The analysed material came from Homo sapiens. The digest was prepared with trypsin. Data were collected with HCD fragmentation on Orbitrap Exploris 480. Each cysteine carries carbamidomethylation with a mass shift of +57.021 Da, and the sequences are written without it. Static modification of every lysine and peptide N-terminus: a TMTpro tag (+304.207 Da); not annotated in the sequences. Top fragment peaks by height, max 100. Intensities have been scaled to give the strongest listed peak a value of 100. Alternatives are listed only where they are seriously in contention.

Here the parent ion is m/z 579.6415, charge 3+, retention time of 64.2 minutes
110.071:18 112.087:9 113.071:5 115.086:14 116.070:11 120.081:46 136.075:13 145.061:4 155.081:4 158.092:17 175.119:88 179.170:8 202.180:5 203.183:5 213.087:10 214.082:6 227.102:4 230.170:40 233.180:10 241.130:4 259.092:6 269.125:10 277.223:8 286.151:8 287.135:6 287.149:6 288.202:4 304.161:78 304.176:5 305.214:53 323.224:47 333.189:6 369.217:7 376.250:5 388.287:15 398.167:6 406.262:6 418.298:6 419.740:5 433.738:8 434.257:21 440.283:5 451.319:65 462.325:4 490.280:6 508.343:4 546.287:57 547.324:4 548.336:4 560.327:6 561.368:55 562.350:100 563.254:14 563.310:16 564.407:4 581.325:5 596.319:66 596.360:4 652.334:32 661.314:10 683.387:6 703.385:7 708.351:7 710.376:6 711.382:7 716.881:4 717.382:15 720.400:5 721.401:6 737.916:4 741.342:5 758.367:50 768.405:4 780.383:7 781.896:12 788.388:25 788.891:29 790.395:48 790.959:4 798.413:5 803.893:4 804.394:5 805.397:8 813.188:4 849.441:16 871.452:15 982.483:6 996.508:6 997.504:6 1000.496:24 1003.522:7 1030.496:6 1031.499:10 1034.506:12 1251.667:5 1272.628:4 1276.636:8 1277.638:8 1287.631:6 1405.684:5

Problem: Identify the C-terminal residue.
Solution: Arginine, R.

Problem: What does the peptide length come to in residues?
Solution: 11 amino acid residues.

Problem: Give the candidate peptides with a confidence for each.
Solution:
1. EFRELPN(+0.98)IEER: 99%

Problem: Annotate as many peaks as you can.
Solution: 175.119: y1, 304.161: y2, 596.319: b7++, 546.287: y4, 305.214: whole tag, 758.367: y6, 120.081: immonium F, 652.334: y10++, 1000.496: y8, 434.257: b1, 158.092: y1-NH3, 849.441: b4-NH3, 563.310: b2-H2O, 717.382: b9++, 871.452: y7, 781.896: b10++, 213.087: int PN(+0.98), 661.314: y5, 112.087: immonium R-NH3, 286.151: y2-H2O, 433.738: b4++, 369.217: b3++, 490.280: b5++, 982.483: y8-H2O, 259.092: int EE, 406.262: a1, 287.135: y2-NH3, 581.325: b2, 720.400: b3-NH3, 304.176: int FR, 741.342: y6-NH3

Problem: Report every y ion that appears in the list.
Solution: y1, y2, y4, y5, y6, y7, y8 and y10.

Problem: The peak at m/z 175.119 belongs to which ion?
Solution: The annotation at m/z 175.119 is y1, which stands for the last residue (R), charge 1+.

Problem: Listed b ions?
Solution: b1, b2, b3, b4, b5, b7, b9 and b10.

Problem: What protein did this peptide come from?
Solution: Collagen alpha-3(VI) chain (COL6A3, P12111), residues 1598 to 1608.